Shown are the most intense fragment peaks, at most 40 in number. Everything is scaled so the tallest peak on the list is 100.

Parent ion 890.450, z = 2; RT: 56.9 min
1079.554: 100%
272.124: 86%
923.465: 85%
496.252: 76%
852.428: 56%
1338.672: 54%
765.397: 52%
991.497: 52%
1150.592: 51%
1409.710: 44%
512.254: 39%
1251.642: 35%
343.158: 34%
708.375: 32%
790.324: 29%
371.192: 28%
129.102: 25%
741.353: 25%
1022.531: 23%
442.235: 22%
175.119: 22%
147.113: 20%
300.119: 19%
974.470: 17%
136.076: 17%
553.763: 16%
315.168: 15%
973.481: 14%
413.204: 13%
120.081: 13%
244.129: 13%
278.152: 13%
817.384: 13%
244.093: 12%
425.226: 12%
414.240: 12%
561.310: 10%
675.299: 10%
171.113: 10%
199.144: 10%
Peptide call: GDVVASTAGVASGPVSFMK 99%
Modified residues: none
Elemental formula: C77H126N20O26S
Matched intensity: 66%
Bonds covered: 15 of 18
Residues whose order the peaks leave open: G1-V3, P14-V15
Peak assignments: y11 at 1079.554; b3 at 272.124; y9 at 923.465; y8 at 852.428; y14 at 1338.672; y7 at 765.397; y12 at 1150.592; y15 at 1409.710; y4 at 512.254; y13 at 1251.642; y6 at 708.375; b4 at 371.192; y1-H2O at 129.102; y10 at 1022.531; y1 at 147.113; int GVAS at 315.168; immonium F at 120.081; a3 at 244.129; y2 at 278.152; y3 at 425.226; int VA at 171.113; int VV at 199.144

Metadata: The sample: organism: Metallosphaera javensis and Candidatus Micrarchaeota ARM-1; material: whole cells; treatment: co-culture with symbiont ARM-1. enzyme=trypsin. Tandem mass spectra were obtained on Orbitrap Exploris 480 by means of HCD fragmentation.